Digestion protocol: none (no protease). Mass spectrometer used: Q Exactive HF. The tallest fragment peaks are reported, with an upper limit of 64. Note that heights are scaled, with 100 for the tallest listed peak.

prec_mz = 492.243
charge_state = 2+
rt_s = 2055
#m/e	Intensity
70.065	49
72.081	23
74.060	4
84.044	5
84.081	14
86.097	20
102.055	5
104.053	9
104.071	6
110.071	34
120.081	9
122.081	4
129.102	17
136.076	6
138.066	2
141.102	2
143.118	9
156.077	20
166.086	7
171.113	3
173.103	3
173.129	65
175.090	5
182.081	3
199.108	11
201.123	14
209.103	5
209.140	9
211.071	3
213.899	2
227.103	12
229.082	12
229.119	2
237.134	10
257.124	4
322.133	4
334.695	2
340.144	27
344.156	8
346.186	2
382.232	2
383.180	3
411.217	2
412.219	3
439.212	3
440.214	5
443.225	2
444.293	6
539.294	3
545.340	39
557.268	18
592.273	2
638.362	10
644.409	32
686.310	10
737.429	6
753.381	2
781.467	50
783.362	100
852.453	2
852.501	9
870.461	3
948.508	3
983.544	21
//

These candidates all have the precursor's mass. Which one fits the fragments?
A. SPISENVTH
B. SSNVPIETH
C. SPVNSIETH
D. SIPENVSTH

Final answer: D, SIPENVSTH. Matched b and y ions stand at 3 for A, 2 for B, 2 for C and 8 for D.

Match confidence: high
Marked peaks: y7 at 783.36, a2 at 173.13, imm. P at 70.07, imm. H at 110.07, imm. V at 72.08, y1 at 156.08, imm. L/I at 86.10, y5 at 557.27, b2 at 201.12, PE internal at 227.10, PE-CO internal at 199.11, y6 at 686.31, y3 at 344.16, imm. E at 102.06, y8-NH3^2+ at 440.21, imm. E-H2O at 84.04, imm. T at 74.06, y2 at 257.12, y7-H2O^2+ at 383.18, y1-H2O at 138.07, y4 at 443.23